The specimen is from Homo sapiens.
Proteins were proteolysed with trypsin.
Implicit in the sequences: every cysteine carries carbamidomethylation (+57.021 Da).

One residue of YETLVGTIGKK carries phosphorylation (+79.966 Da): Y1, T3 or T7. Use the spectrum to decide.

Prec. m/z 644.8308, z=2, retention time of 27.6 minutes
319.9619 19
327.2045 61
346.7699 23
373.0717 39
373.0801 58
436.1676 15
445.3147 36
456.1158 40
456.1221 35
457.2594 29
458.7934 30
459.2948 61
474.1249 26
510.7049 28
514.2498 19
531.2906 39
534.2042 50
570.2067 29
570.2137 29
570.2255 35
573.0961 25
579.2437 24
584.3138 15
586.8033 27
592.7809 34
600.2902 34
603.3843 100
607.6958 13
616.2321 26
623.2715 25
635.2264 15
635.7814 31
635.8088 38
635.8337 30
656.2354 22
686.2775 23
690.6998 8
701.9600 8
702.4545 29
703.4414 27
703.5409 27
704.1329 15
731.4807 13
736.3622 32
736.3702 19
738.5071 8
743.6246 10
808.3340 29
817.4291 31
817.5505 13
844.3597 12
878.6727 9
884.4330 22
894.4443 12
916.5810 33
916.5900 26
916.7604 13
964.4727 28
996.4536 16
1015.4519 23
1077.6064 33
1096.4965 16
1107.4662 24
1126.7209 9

A fit to b2 at 373.0801, y9++ at 458.7934 and y9 at 916.5810 is obtained with Y1 and not with T3. The fragment evidence, b2 at 373.0801, y6 at 603.3843 and y9 at 916.5810, agrees with Y1 but not with T7. Y1 is the modified position, so the peptide reads Y[Phospho]ETLVGTIGKK.

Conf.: confident
Fragment matches:
b2: 373.08
y4: 445.31
b3-H2O: 456.12
y9++: 458.79
b3: 474.12
y6: 603.38
parent-H2O++: 635.83
b5: 686.28
y7: 702.45
b7: 844.36
y9: 916.58
b9-H2O: 996.45